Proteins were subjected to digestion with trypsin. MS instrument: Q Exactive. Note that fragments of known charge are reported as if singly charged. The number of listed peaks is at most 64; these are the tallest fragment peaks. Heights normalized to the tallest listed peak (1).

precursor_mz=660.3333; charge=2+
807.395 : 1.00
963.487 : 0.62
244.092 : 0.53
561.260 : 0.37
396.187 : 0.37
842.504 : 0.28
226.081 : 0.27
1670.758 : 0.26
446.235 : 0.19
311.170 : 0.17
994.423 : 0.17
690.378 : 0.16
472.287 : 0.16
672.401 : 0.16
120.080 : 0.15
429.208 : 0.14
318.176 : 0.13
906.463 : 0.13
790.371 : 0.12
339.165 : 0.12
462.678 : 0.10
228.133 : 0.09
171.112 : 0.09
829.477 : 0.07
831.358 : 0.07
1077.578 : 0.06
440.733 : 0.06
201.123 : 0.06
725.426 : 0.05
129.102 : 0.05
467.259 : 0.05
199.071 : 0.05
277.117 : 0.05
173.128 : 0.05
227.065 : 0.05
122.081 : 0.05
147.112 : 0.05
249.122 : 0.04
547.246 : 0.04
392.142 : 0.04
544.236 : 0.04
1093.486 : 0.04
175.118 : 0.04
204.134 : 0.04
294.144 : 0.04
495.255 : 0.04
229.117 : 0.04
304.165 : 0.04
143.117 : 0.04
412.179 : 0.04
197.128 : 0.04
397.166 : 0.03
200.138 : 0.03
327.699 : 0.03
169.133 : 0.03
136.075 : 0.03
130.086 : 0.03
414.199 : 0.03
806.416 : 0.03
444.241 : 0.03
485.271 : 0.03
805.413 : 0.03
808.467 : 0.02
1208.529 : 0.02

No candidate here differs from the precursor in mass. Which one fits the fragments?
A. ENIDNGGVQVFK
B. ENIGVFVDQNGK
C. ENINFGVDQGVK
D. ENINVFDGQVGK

The answer is B. Matched ions (b and y): 3 for A, 10 for B, 3 for C and 4 for D.

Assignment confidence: firm, 99%
Marked peaks:
807.395  y7+
963.487  y9+
244.092  b2+
561.260  y5+
396.187  b4-H2O+
226.081  b2-H2O+
446.235  y4+
120.080  F immonium
429.208  y4-NH3+
318.176  y3+
906.463  y8+
790.371  y7-NH3+
339.165  b3-H2O+
228.133  internal NI
171.112  internal IG
129.102  y1-H2O+
227.065  b2-NH3+
147.112  y1+
544.236  y5-NH3+
204.134  y2+
495.255  b5-H2O+
304.165  internal GVF
143.117  internal IG-CO
397.166  b4-NH3+
200.138  internal NI-CO
130.086  y1-NH3+
414.199  b4+